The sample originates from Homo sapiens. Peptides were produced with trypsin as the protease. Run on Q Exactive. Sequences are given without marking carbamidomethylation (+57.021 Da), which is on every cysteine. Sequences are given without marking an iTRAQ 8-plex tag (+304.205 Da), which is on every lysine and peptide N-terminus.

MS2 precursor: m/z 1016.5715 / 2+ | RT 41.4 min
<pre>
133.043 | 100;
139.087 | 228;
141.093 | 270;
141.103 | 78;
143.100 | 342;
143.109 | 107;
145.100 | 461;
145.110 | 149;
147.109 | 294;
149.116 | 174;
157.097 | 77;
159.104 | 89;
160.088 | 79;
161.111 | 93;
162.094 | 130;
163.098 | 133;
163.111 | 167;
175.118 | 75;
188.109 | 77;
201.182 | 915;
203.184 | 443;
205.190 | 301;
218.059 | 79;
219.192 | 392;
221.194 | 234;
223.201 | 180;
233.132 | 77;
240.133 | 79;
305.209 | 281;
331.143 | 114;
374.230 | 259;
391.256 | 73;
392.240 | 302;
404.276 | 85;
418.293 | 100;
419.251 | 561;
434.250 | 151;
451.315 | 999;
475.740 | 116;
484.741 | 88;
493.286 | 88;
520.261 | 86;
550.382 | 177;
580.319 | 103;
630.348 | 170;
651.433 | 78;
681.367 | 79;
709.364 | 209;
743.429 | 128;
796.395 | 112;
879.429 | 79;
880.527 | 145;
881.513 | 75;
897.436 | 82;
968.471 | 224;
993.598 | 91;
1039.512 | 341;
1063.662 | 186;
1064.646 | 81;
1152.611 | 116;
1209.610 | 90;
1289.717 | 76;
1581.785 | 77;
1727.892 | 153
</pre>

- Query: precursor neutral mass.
  Applying (m/z − 1.00728) × 2 yields 2031.128 Da.

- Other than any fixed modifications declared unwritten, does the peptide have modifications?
  Nope.

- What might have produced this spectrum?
  STSESTAALGCLVK - good

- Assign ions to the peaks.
  451.315 = y1+, 550.382 = y2+, 880.527 = y5+, 993.598 = y6+, 1064.646 = y7+, 392.240 = b1+, 493.286 = b2+, 580.319 = b3+, 709.364 = b4+, 796.395 = b5+, 897.436 = b6+, 968.471 = b7+, 1039.512 = b8+, 1152.611 = b9+, 1209.610 = b10+, 1581.785 = b13+, 879.429 = b6-H2O+, 681.367 = a4+, 331.143 = internal LGC, 133.043 = immonium C(cam), 305.209 = cleaved tag

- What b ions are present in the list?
  b1, b2, b3, b4, b5, b6, b7, b8, b9, b10 and b13.

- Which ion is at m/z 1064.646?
  m/z 1064.646, ion y7+, the last 7 residues (ALGCLVK), charge 1+.

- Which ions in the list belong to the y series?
  y1, y2, y5, y6 and y7.